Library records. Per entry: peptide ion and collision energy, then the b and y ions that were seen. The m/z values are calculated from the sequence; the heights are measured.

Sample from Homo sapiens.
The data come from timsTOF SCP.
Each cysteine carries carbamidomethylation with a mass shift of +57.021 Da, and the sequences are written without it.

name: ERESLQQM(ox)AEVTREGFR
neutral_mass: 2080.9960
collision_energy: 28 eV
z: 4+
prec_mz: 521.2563
mzs: [208.100,308.158,332.680,379.209,415.194,432.738,497.259,502.226,508.251,509.735,532.778,606.296,615.310,670.325,734.354,743.368,871.427]
intensities: [47,33,40,66,57,100,51,80,9,39,70,75,46,65,40,32,25]
ion: ["b3^2+","b5^2+","y5^2+","y3","b3","y7^2+","y8^2+","b4","y4","b8^2+","y9^2+","y10^2+","b5","y11^2+","y12^2+","b6","b7"]

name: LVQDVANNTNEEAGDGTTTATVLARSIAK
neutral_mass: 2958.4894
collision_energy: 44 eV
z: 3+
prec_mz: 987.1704
mzs: [213.160,341.218,456.245,515.324,555.314,626.351,695.407,740.394,758.488,781.431,816.949,854.437,857.557,881.471,945.992,955.484,958.604,1003.013,1029.641,1110.559,1167.580,1198.570,1203.099,1310.146,1327.612,1374.176]
intensities: [43,55,74,59,83,63,42,16,45,45,59,30,38,58,52,16,66,47,50,32,100,27,73,24,30,46]
ion: ["b2","b3","b4","y10^2+","b5","b6","y14^2+","b7","y7","y16^2+","y17^2+","b8","y8","y18^2+","y19^2+","b9","y9","y20^2+","y10","y22^2+","y23^2+","b11","y24^2+","y26^2+","b12","y27^2+"]

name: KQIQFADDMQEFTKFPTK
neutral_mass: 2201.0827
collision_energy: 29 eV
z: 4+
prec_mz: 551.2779
mzs: [345.213,370.245,492.282,498.303,620.377,628.821,645.372,686.334,716.409,743.848,779.366,831.436,868.493,929.446,997.535]
intensities: [54,57,35,19,69,100,55,31,34,71,83,34,39,25,41]
ion: ["y3","b3","y4","b4","y5","y10^2+","b5","y11^2+","b6","y12^2+","y13^2+","b7","y7","b15^2+","y8"]

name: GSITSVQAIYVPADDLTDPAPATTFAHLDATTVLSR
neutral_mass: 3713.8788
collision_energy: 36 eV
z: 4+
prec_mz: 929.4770
mzs: [446.225,545.293,673.352,716.383,744.389,747.436,850.952,857.473,862.463,934.997,992.510,1043.034,1119.604]
intensities: [65,53,40,70,67,64,57,46,100,63,88,44,42]
ion: ["b5","b6","b7","y13^2+","b8","y7","y16^2+","b9","y8","y18^2+","y19^2+","y20^2+","b11"]

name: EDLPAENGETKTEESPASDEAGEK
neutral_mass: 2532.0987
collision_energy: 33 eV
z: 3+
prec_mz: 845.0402
mzs: [245.077,333.177,358.161,452.206,455.214,495.722,526.251,533.257,624.765,643.299,648.284,655.293,675.289,769.336,772.342,806.353,815.858,826.358,854.381,903.405,939.914,943.419,955.400,990.437,1004.435,1056.448,1088.480,1119.480]
intensities: [38,81,48,66,57,95,44,62,98,67,41,74,91,54,67,17,47,83,96,38,100,58,28,85,61,84,65,47]
ion: ["b2","y3","b3","y9^2+","b4","y10^2+","b5","y5","y12^2+","b12^2+","y6","b6","y13^2+","b7","b14^2+","y8","b15^2+","b8","y16^2+","y9","y18^2+","b18^2+","b9","y10","y19^2+","b10","y21^2+","y11"]

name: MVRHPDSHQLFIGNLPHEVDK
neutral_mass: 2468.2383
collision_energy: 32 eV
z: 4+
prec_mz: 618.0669
mzs: [262.642,361.208,362.685,368.682,387.217,480.727,490.251,504.759,524.276,544.756,561.301,601.298,627.310,634.835,674.833,691.377,724.362,731.375,736.356,755.407,759.885,816.907,837.446,873.449,951.489,960.447,1008.511,1268.663,1348.658]
intensities: [36,37,62,66,49,63,100,58,61,66,71,66,59,47,64,48,69,64,48,61,79,31,41,49,38,35,58,54,26]
ion: ["b4^2+","y3","y6^2+","b6^2+","b3","b8^2+","y4","y9^2+","b4","b9^2+","y10^2+","b10^2+","y5","y11^2+","b11^2+","y12^2+","y6","b12^2+","b6","y13^2+","b13^2+","b14^2+","y7","b15^2+","y8","b8","y9","y11","b11"]

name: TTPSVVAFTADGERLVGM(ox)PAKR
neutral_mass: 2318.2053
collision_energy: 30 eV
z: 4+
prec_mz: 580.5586
mzs: [374.251,471.304,486.256,615.343,672.856,675.361,708.375,758.899,832.433,867.951,887.513,917.486,975.515]
intensities: [26,38,41,55,29,35,100,38,35,44,27,53,36]
ion: ["y3","y4","b5","y11^2+","y12^2+","y6","y13^2+","y14^2+","y15^2+","y16^2+","y8","y17^2+","b10"]

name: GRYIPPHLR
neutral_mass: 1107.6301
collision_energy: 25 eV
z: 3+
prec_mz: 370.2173
mzs: [261.661,288.203,310.187,377.193,411.224,425.262,490.277,522.315,587.330,619.367]
intensities: [83,60,79,100,45,88,90,43,17,45]
ion: ["y4^2+","y2","y5^2+","b3","b7^2+","y3","b4","y4","b5","y5"]

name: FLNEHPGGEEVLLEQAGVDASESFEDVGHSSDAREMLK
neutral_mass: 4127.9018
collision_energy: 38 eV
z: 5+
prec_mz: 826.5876
mzs: [261.160,374.213,375.203,426.704,491.225,518.758,555.746,587.288,605.280,615.798,641.304,661.822,665.333,676.381,718.364,722.846,747.418,782.886,787.367,846.915,852.400,860.902,882.434,904.418,910.944,968.939,981.442,1012.455,1017.992,1036.509,1047.974,1105.487,1110.485,1155.021,1173.568,1183.532,1209.553,1219.050,1322.638,1435.722]
intensities: [29,100,25,31,35,49,51,42,56,37,16,17,20,16,22,30,19,25,11,32,27,31,32,31,37,40,22,32,35,25,38,29,20,26,14,23,25,21,38,13]
ion: ["b2","y6^2+","b3","b8^2+","b9^2+","y9^2+","b10^2+","y10^2+","b11^2+","y11^2+","b5","b12^2+","y12^2+","y5","b13^2+","y13^2+","y6","b14^2+","y14^2+","b15^2+","b8","y15^2+","b16^2+","y16^2+","b17^2+","y17^2+","b9","y18^2+","b19^2+","y9","y19^2+","y20^2+","b10","y21^2+","y10","y22^2+","b11","y23^2+","b12","b13"]

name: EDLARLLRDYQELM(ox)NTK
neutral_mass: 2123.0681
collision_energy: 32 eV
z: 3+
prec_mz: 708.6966
mzs: [248.160,622.323,623.333,687.362,751.884,808.426,881.943,938.965,989.489,998.020,1042.487]
intensities: [61,46,75,100,64,79,69,35,17,59,45]
ion: ["y2","y5","b10^2+","b11^2+","b12^2+","b13^2+","b14^2+","b15^2+","b16^2+","y16^2+","y8"]

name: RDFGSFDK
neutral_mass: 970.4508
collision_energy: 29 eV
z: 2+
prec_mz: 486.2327
mzs: [262.140,272.135,409.208,419.204,476.225,496.240,553.262,563.257,700.330,710.326,815.357,825.353]
intensities: [56,32,64,30,24,44,30,100,40,28,32,57]
ion: ["y2","b2","y3","b3","b4","y4","y5","b5","y6","b6","y7","b7"]